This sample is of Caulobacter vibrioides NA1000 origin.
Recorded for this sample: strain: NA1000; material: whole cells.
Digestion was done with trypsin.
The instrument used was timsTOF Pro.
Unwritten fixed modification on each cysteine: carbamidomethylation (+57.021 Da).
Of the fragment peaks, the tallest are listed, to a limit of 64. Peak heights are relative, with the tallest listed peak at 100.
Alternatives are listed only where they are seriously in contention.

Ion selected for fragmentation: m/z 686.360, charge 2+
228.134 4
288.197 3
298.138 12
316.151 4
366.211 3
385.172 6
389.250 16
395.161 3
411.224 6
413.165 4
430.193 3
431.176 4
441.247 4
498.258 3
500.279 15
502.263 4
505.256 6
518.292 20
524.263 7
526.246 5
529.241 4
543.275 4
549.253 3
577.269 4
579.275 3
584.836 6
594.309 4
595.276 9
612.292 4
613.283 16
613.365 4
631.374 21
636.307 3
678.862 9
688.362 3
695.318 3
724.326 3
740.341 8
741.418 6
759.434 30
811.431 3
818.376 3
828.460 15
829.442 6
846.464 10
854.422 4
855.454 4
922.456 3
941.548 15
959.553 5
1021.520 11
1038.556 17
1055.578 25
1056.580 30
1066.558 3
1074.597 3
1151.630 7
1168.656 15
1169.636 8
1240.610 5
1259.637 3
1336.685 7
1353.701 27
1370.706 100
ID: SDLN[Ammonia-loss]LSQIETIR [0.75]
Peak identities: 298.138 is b3-H2O | 316.151 is b3 | 385.172 is a4 | 389.250 is y3 | 395.161 is b4-H2O | 411.224 is internal-LN[Ammonia-loss]LS | 413.165 is b4 | 498.258 is a5 | 500.279 is y4-H2O | 518.292 is y4 | 526.246 is b5 | 595.276 is b6-H2O | 613.283 is b6 | 613.365 is y5-H2O | 631.374 is y5 | 741.418 is y6-H2O | 759.434 is y6 | 828.460 is y7-H2O | 829.442 is y7-NH3 | 846.464 is y7 | 854.422 is b8 | 941.548 is y8-H2O | 959.553 is y8 | 1038.556 is y9-H2O | 1056.580 is y9 | 1151.630 is y10-H2O | 1169.636 is y10